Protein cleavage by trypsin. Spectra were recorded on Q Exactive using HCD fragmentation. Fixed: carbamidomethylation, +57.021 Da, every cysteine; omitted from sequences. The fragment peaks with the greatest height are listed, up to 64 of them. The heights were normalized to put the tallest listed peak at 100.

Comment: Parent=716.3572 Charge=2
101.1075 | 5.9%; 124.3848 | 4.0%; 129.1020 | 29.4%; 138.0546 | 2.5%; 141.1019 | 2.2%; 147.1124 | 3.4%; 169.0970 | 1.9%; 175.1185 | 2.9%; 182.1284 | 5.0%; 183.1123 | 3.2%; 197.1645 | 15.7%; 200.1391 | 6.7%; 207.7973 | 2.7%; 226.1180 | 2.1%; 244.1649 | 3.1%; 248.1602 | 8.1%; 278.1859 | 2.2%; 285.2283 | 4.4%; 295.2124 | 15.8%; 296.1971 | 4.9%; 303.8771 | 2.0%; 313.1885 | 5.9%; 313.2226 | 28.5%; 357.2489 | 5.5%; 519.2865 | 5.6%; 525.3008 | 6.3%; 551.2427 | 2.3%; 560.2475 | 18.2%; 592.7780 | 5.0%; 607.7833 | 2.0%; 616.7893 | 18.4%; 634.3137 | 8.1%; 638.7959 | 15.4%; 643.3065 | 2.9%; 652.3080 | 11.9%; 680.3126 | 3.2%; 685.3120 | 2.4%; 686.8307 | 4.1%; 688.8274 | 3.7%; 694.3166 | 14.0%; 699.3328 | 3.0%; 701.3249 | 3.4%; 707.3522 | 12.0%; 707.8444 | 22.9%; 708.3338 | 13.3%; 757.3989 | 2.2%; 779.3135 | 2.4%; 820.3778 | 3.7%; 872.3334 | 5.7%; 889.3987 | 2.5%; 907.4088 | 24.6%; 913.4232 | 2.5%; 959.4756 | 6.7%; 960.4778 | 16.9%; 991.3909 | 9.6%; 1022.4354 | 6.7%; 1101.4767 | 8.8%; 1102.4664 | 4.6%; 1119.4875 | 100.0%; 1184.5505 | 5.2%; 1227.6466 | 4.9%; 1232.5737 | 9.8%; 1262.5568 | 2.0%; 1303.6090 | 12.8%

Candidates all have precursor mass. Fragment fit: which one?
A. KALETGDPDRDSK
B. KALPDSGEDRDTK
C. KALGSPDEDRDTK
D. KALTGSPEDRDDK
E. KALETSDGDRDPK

Result: B, KALPDSGEDRDTK. Ion types: b and y; matched: 11 for A, 20 for B, 16 for C, 10 for D and 12 for E.

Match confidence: near certain, 99%
Fragment matches: 147.11 y1 | 248.16 y2 | 519.29 y4 | 634.31 y5 | 820.38 y7 | 907.41 y8 | 1022.44 y9 | 1119.49 y10 | 560.25 y10^2 | 1232.57 y11 | 616.79 y11^2 | 1303.61 y12 | 652.31 y12^2 | 200.14 b2 | 313.22 b3 | 525.30 b5 | 913.42 b9 | 1184.55 b11 | 592.78 b11^2 | 643.31 b12^2 | 129.10 y1-H2O | 889.40 y8-H2O | 1101.48 y10-H2O | 1102.47 y10-NH3 | 551.24 y10-H2O^2 | 607.78 y11-H2O^2 | 182.13 b2-H2O | 183.11 b2-NH3 | 295.21 b3-H2O | 296.20 b3-NH3 | 101.11 a1 | 285.23 a3 | 707.35 parent-H2O^2 | 707.84 parent-NH3^2